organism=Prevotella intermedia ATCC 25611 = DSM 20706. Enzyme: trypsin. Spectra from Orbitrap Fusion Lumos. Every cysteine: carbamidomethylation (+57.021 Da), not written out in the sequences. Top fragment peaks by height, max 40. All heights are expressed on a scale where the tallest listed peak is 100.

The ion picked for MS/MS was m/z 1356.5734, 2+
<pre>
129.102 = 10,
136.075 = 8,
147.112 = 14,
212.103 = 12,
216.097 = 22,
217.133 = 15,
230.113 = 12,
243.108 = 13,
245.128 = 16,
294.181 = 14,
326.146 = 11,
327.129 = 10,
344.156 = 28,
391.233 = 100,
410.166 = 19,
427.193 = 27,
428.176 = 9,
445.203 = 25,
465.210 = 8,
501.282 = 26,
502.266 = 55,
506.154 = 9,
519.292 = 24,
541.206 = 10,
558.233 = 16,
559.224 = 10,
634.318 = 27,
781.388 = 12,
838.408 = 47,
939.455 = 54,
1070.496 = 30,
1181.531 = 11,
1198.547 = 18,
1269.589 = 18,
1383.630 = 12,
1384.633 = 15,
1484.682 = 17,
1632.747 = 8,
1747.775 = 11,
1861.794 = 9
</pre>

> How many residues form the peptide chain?
23 amino acid residues.

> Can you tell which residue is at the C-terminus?
Lysine [K].

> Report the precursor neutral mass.
Subtract 1.00728 from the m/z and multiply the result by 2: 2711.132 Da.

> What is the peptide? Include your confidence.
TNQTMM[+15.9949]QDDFTNAQMTGFDQPFK (98%)

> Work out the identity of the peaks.
129.102 is y1-H2O, 147.112 is y1, 212.103 is internal QT-H2O, 216.097 is b2, 217.133 is internal PF-CO, 230.113 is internal QT, 243.108 is internal NQ, 245.128 is internal PF, 294.181 is y2, 326.146 is b3-H2O, 327.129 is b3-NH3, 344.156 is b3, 391.233 is y3, 427.193 is b4-H2O, 428.176 is b4-NH3, 445.203 is b4, 501.282 is y4-H2O, 502.266 is y4-NH3, 506.154 is internal M[+15.9949]QDD, 519.292 is y4, 558.233 is b5-H2O, 634.318 is y5, 781.388 is y6, 838.408 is y7, 939.455 is y8, 1070.496 is y9, 1181.531 is y10-NH3, 1198.547 is y10, 1269.589 is y11, 1383.630 is y12, 1384.633 is y12+i, 1484.682 is y13, 1861.794 is y16